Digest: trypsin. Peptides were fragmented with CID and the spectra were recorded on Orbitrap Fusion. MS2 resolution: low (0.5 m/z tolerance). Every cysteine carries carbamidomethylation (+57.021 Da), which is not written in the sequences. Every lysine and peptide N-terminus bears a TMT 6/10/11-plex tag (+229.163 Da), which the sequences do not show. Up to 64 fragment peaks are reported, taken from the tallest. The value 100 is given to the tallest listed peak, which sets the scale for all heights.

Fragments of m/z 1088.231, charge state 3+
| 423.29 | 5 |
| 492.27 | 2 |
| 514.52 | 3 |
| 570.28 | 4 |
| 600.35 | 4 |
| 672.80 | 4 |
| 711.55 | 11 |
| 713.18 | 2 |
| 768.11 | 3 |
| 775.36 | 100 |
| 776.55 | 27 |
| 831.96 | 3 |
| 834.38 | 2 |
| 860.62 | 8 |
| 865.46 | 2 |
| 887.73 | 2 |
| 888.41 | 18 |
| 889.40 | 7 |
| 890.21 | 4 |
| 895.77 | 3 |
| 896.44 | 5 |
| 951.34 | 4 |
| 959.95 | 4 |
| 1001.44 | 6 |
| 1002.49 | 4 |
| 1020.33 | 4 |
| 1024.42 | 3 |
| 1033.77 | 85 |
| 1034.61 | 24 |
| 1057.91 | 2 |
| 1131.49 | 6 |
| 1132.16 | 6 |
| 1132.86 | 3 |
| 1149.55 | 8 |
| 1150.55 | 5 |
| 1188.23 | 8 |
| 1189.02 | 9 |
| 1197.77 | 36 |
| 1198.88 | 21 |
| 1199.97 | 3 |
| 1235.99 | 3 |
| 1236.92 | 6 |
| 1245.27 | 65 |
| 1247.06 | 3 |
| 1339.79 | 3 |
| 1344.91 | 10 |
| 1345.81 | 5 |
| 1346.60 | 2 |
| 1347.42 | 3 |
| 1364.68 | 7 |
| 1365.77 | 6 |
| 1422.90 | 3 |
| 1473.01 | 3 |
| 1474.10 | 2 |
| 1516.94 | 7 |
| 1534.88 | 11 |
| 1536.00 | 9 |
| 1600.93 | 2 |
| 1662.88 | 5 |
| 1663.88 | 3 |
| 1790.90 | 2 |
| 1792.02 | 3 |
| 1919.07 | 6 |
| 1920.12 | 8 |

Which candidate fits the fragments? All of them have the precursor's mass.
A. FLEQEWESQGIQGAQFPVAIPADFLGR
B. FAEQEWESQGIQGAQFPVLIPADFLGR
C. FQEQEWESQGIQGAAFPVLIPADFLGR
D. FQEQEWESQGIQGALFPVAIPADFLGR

It is B, FAEQEWESQGIQGAQFPVLIPADFLGR. In terms of matched b and y ions, the counts are 4 for A, 20 for B, 8 for C and 4 for D.

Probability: 99%
Peak assignments: 492.27 -> y4 | 775.36 -> y7 +PAD | 888.41 -> y8 +I | 1001.44 -> y9 +L | 1197.77 -> y11 +PV | 1344.91 -> y12 +F | 1473.01 -> y13 +Q | 1600.93 -> y15 +GA | 1057.91 -> y20^2+ | 834.38 -> b5 | 1149.55 -> b7 +WE | 1364.68 -> b9 +SQ | 711.55 -> b10^2+ +G | 1534.88 -> b11 +I | 1662.88 -> b12 +Q | 860.62 -> b13^2+ +G | 1790.90 -> b14 +A | 1919.07 -> b15 +Q | 959.95 -> b15^2+ | 1033.77 -> b16^2+ +F | 1188.23 -> b19^2+ +PVL | 776.55 -> y7 M+1 | 889.40 -> y8 M+1 | 1150.55 -> b7 M+1 | 1198.88 -> y11 M+1 | 1345.81 -> y12 M+1 | 1365.77 -> b9 M+1 | 1474.10 -> y13 M+1 | 1536.00 -> b11 M+1 | 1663.88 -> b12 M+1 | 1792.02 -> b14 M+1 | 1920.12 -> b15 M+1